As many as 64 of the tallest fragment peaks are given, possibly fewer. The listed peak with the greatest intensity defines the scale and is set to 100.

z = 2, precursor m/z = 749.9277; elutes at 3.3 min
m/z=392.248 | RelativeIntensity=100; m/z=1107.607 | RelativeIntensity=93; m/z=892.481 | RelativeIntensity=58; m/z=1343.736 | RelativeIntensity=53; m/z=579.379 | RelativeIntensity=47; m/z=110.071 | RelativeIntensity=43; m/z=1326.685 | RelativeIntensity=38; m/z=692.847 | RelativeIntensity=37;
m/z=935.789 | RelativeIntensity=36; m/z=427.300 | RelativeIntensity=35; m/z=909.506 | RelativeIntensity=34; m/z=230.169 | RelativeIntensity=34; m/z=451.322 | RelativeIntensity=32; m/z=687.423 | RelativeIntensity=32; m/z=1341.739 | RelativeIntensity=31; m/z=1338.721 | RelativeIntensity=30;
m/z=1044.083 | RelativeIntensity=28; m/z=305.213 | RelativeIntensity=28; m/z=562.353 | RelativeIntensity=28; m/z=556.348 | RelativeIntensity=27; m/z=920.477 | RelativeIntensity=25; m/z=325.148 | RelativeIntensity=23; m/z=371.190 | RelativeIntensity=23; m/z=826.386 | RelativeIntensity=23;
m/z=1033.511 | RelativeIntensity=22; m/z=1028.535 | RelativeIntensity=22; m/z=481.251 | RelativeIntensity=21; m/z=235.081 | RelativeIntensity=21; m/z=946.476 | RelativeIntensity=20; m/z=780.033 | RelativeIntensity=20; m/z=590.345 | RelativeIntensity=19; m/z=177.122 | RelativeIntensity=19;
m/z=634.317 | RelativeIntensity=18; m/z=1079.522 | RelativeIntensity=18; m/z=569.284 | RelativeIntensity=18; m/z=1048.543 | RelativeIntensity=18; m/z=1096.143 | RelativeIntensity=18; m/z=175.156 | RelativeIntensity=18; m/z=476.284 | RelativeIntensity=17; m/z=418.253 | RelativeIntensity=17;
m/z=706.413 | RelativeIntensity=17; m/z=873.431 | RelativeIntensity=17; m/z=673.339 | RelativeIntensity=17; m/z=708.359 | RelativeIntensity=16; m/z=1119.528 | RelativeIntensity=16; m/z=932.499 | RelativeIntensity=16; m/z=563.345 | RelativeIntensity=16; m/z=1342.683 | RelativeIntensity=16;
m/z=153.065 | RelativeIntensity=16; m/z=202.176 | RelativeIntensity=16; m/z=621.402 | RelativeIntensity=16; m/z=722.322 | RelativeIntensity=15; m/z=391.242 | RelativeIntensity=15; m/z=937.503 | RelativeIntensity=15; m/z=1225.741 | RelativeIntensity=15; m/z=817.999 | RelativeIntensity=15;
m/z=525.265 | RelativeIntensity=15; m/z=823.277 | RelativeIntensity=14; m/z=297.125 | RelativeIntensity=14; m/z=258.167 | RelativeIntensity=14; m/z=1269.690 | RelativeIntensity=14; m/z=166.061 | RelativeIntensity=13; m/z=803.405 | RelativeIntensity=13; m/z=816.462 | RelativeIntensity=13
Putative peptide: (+304.21)-SPTGSWQK(+304.21)
ID confidence: good, 85%
PTMs: a TMTpro tag on the N-terminus and a TMTpro tag on K8; Monoisotopic mass: 1497.8437 Da; Error: -1.9 ppm; Matched intensity: 30%; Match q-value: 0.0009; From protein: Prostaglandin F2 receptor negative regulator (PTGFRN, Q9P2B2); Residues: 801-808; Neutral mass: 1497.841 Da; Order taken from the database: P2-T3, G4-W6
Assigned peaks:
m/z=392.248 | RelativeIntensity=100 | ann=b1; m/z=1107.607 | RelativeIntensity=93 | ann=y7; m/z=892.481 | RelativeIntensity=58 | ann=y5-NH3; m/z=1343.736 | RelativeIntensity=53 | ann=?; m/z=579.379 | RelativeIntensity=47 | ann=y2; m/z=110.071 | RelativeIntensity=43 | ann=?; m/z=1326.685 | RelativeIntensity=38 | ann=?; m/z=692.847 | RelativeIntensity=37 | ann=?;
m/z=935.789 | RelativeIntensity=36 | ann=?; m/z=427.300 | RelativeIntensity=35 | ann=?; m/z=909.506 | RelativeIntensity=34 | ann=y5; m/z=230.169 | RelativeIntensity=34 | ann=?; m/z=451.322 | RelativeIntensity=32 | ann=y1; m/z=687.423 | RelativeIntensity=32 | ann=?; m/z=1341.739 | RelativeIntensity=31 | ann=?; m/z=1338.721 | RelativeIntensity=30 | ann=?;
m/z=1044.083 | RelativeIntensity=28 | ann=?; m/z=305.213 | RelativeIntensity=28 | ann=cleaved tag; m/z=562.353 | RelativeIntensity=28 | ann=a3; m/z=556.348 | RelativeIntensity=27 | ann=?; m/z=920.477 | RelativeIntensity=25 | ann=b6; m/z=325.148 | RelativeIntensity=23 | ann=?; m/z=371.190 | RelativeIntensity=23 | ann=?; m/z=826.386 | RelativeIntensity=23 | ann=?;
m/z=1033.511 | RelativeIntensity=22 | ann=?; m/z=1028.535 | RelativeIntensity=22 | ann=?; m/z=481.251 | RelativeIntensity=21 | ann=?; m/z=235.081 | RelativeIntensity=21 | ann=?; m/z=946.476 | RelativeIntensity=20 | ann=?; m/z=780.033 | RelativeIntensity=20 | ann=?; m/z=590.345 | RelativeIntensity=19 | ann=b3; m/z=177.122 | RelativeIntensity=19 | ann=?;
m/z=634.317 | RelativeIntensity=18 | ann=?; m/z=1079.522 | RelativeIntensity=18 | ann=?; m/z=569.284 | RelativeIntensity=18 | ann=?; m/z=1048.543 | RelativeIntensity=18 | ann=b7; m/z=1096.143 | RelativeIntensity=18 | ann=?; m/z=175.156 | RelativeIntensity=18 | ann=?; m/z=476.284 | RelativeIntensity=17 | ann=?; m/z=418.253 | RelativeIntensity=17 | ann=?;
m/z=706.413 | RelativeIntensity=17 | ann=?; m/z=873.431 | RelativeIntensity=17 | ann=?; m/z=673.339 | RelativeIntensity=17 | ann=?; m/z=708.359 | RelativeIntensity=16 | ann=?; m/z=1119.528 | RelativeIntensity=16 | ann=?; m/z=932.499 | RelativeIntensity=16 | ann=?; m/z=563.345 | RelativeIntensity=16 | ann=?; m/z=1342.683 | RelativeIntensity=16 | ann=?;
m/z=153.065 | RelativeIntensity=16 | ann=?; m/z=202.176 | RelativeIntensity=16 | ann=?; m/z=621.402 | RelativeIntensity=16 | ann=?; m/z=722.322 | RelativeIntensity=15 | ann=?; m/z=391.242 | RelativeIntensity=15 | ann=?; m/z=937.503 | RelativeIntensity=15 | ann=?; m/z=1225.741 | RelativeIntensity=15 | ann=?; m/z=817.999 | RelativeIntensity=15 | ann=?;
m/z=525.265 | RelativeIntensity=15 | ann=?; m/z=823.277 | RelativeIntensity=14 | ann=?; m/z=297.125 | RelativeIntensity=14 | ann=?; m/z=258.167 | RelativeIntensity=14 | ann=?; m/z=1269.690 | RelativeIntensity=14 | ann=?; m/z=166.061 | RelativeIntensity=13 | ann=?; m/z=803.405 | RelativeIntensity=13 | ann=?; m/z=816.462 | RelativeIntensity=13 | ann=?

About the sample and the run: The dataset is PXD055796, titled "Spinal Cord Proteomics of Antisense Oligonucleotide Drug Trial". The sample was taken from Homo sapiens. The sample: run type: fraction series; material: spinal cord tissue; extract: high-pH reversed-phase peptide fraction; fraction: 05. Peptides were generated by digestion with trypsin. Spectra were recorded on Orbitrap Astral using HCD fragmentation.